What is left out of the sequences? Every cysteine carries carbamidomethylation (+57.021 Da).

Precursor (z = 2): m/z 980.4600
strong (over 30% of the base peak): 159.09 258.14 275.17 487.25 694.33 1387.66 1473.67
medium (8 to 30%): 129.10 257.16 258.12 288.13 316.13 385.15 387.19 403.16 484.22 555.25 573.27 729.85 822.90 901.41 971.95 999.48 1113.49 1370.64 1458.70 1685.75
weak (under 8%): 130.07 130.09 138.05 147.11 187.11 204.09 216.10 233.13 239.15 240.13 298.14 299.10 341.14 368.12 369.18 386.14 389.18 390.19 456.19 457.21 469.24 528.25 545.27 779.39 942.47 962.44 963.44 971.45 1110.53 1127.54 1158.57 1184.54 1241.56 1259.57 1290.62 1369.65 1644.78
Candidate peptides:
#1 WESVAPYQGPSRDPDQK (prob. 0.99)
Calculated mass: 1958.9123 Da; Matched intensity: 83%; Bonds covered: 11 of 16; Protein match: Nidogen-1 (NID1, P14543); Residues the ladder does not order: W1-E2, P6-Y7, P10-D13
Assignments: y1 (147.11), y2 (275.17), y3 (390.19), y4 (487.25), y8 (942.47), y9 (999.48), y10 (1127.54), y12 (1387.66), y12^2 (694.33), y13 (1458.70), y13^2 (729.85), y14^2 (779.39), y15 (1644.78), y15^2 (822.90), b2 (316.13), b3 (403.16), b5 (573.27), b13 (1473.67), b15 (1685.75), y1-H2O (129.10), y1-NH3 (130.09), y2-H2O (257.16), y2-NH3 (258.14), y4-H2O (469.24), y12-H2O (1369.65), y12-NH3 (1370.64), b3-H2O (385.15), b4-H2O (484.22), b5-H2O (555.25), b11-H2O (1184.54), a2 (288.13), a5 (545.27), parent-H2O^2 (971.45), parent-NH3^2 (971.95), int(SV) (187.11), int(PDQ) (341.14), int(ESVA) (387.19), int(PYQ) (389.18), imm(W) (159.09)

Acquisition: The sample was sourced from Homo sapiens. Conditions of this sample: material: urine; clinical group: healthy; extract: protein fraction (ultrafiltration retentate, digested); fraction: fraction 6; method: LC-MS/MS, Q Exactive. Fragmented using HCD.